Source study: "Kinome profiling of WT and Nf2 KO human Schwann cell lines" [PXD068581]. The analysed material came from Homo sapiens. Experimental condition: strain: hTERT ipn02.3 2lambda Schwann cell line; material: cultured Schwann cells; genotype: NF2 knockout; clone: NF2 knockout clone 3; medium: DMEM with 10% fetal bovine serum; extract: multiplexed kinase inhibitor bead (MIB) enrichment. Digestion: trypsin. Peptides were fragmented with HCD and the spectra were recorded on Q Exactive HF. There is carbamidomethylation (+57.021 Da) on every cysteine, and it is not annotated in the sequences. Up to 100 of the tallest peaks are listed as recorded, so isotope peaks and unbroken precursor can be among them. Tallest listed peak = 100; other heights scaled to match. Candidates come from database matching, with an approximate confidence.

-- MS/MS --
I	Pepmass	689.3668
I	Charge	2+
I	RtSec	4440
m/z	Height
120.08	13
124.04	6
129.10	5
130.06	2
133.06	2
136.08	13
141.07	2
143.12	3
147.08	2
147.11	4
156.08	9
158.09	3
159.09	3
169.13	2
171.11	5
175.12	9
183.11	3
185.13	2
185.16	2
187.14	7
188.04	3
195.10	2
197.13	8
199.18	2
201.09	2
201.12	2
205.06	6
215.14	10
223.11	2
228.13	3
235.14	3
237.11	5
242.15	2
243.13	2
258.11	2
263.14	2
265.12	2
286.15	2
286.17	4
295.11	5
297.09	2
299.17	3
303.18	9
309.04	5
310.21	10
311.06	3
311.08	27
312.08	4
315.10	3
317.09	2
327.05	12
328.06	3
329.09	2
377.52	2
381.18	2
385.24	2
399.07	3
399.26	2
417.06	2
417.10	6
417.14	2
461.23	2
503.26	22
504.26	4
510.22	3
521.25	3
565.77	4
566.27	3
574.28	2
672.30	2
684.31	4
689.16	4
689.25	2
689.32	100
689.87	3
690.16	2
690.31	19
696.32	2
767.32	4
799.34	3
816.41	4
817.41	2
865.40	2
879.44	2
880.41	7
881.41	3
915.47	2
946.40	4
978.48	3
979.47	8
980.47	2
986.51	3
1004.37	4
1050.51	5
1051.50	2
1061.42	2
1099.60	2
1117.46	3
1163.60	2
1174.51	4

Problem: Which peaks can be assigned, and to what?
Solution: {"147.11": "y1 +K", "381.18": "y3 +M[+15.9949]S", "510.22": "y4 +E", "767.32": "y6 +EQ", "880.41": "y7 +L", "979.47": "y8 +V", "1050.51": "y9 +A", "1163.60": "y10 +L", "215.14": "b2 +IT", "399.26": "b4 +LA", "129.10": "y1-H2O", "574.28": "y5-CH4SO", "816.41": "y7-CH4SO", "986.51": "y9-CH4SO", "1099.60": "y10-CH4SO", "197.13": "b2-H2O", "310.21": "b3-H2O", "187.14": "a2", "817.41": "y7-CH4SO iso1", "881.41": "y7 iso1", "980.47": "y8 iso1", "1051.50": "y9 iso1"}

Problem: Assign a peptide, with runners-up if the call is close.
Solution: ITLAVLEQEM[+15.9949]SK (0.99)